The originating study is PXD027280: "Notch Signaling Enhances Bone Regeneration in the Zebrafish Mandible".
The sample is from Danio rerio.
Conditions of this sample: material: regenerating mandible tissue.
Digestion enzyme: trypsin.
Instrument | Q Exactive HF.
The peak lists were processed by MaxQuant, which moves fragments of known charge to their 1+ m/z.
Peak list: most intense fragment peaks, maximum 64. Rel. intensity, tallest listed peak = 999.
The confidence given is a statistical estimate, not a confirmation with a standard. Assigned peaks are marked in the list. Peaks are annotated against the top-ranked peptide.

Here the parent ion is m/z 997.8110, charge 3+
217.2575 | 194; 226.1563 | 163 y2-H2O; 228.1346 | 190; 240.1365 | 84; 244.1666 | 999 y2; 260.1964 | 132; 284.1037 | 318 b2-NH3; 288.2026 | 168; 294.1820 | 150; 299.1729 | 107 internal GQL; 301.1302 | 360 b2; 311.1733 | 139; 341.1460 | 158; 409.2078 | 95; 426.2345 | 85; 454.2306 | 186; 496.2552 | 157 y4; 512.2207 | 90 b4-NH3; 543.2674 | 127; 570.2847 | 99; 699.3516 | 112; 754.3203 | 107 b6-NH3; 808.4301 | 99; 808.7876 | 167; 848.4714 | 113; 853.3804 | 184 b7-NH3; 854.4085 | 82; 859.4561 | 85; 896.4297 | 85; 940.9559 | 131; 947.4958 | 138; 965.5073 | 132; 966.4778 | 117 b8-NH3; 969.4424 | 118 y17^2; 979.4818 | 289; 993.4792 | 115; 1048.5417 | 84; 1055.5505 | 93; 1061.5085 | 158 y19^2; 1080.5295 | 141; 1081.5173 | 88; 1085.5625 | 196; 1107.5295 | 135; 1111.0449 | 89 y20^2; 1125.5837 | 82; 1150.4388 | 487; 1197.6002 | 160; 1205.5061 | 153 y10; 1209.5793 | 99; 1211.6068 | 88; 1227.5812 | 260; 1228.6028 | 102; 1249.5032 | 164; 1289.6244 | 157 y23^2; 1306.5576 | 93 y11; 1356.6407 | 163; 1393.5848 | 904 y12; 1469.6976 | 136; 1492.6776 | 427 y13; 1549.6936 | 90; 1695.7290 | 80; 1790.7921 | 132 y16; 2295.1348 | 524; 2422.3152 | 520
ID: WNLDNQVLAFGQLVSTSNTYEDHDPK, 0.90
Modified residues: none | Matched intensity: 41% | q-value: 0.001 | Protein: Thiamine pyrophosphokinase (tpk1, Q5XJQ1) | Location: 202-227 | Species: Danio rerio | Neutral mass: 2990.411 Da